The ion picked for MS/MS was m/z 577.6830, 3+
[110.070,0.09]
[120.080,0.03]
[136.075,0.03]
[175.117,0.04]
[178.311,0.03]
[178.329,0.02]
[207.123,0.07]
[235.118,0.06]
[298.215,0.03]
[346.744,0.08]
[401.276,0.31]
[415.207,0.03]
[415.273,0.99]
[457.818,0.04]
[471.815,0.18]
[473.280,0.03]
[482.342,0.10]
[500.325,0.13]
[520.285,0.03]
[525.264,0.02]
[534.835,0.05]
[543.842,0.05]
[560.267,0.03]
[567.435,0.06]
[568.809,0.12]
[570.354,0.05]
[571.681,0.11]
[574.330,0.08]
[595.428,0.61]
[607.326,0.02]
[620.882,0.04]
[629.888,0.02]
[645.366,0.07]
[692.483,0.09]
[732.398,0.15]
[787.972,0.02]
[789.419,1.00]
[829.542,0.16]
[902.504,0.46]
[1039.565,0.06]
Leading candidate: RIVLLPHIGSATVQAR, confident, 99%
Theoretical neutral mass: 1730.0315 Da | Matched intensity: 90% | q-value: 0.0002 | Measured neutral mass: 1730.027 Da
Annotated peaks: 110.070 = immonium H, 175.117 = y1, 207.123 = internal-PH-CO, 235.118 = internal-PH, 298.215 = b5^2, 346.744 = b6^2, 415.273 = b7^2, 471.815 = b8^2, 473.280 = y4, 482.342 = b4, 500.325 = b9^2, 520.285 = y10^2, 534.835 = b10-H2O^2, 543.842 = b10^2, 567.435 = a5, 568.809 = y11^2, 570.354 = b11-H2O^2, 571.681 = parent-H2O^3, 574.330 = y5, 595.428 = b5, 620.882 = b12-H2O^2, 629.888 = b12^2, 645.366 = y6, 692.483 = b6, 732.398 = y7, 787.972 = y15^2, 789.419 = y8, 829.542 = b7, 902.504 = y9, 1039.565 = y10

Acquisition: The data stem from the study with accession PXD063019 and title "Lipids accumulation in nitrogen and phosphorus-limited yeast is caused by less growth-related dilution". The study's record names Yarrowia lipolytica and Rhodotorula toruloides. Experimental condition: strain: IFO0880; material: cells; method: label-free data-dependent acquisition, Orbitrap Fusion Lumos. Proteolysis: trypsin. How were the ions fragmented? By HCD.